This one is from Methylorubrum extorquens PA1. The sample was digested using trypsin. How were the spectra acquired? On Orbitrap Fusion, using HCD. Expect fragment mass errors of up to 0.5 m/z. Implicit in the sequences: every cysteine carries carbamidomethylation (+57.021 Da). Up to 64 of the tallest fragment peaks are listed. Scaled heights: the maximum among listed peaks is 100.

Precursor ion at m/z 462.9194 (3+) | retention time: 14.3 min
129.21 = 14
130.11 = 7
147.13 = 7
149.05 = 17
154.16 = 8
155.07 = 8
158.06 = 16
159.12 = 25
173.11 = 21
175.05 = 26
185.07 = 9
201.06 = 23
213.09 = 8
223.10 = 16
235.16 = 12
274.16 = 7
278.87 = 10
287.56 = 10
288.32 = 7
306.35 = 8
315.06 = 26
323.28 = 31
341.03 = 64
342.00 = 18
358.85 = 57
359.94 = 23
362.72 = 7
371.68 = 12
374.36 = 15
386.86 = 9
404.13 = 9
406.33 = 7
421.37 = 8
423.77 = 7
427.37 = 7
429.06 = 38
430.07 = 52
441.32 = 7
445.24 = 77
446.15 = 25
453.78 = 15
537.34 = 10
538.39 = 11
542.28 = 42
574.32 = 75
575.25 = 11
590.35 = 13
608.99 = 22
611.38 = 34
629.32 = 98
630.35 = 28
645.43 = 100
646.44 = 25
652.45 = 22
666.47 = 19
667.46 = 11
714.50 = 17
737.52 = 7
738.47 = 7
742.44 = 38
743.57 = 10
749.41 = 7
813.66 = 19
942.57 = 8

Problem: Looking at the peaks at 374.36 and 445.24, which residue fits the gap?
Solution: The interval measures 70.88 and matches alanine (A), residue mass 71.04.

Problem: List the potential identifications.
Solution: RQAADSIAEAAKR 99%

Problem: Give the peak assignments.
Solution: y6 645.43 | b6 629.32 | y4 445.24 | y5 574.32 | b5 542.28 | b7 742.44 | y6^2+ 323.28 | b6 isotope 630.35 | y1 175.05 | y6 isotope 646.44 | y4 isotope 446.15 | y3 374.36 | a1 129.21 | b7^2+ 371.68 | y5 isotope 575.25 | b7 isotope 743.57 | b6-H2O^2+ 306.35

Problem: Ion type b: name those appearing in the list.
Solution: b5, b6 and b7.

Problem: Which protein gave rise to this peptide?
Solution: Small ribosomal subunit protein uS2 (rpsB, A9W4G3), residues 75 to 87.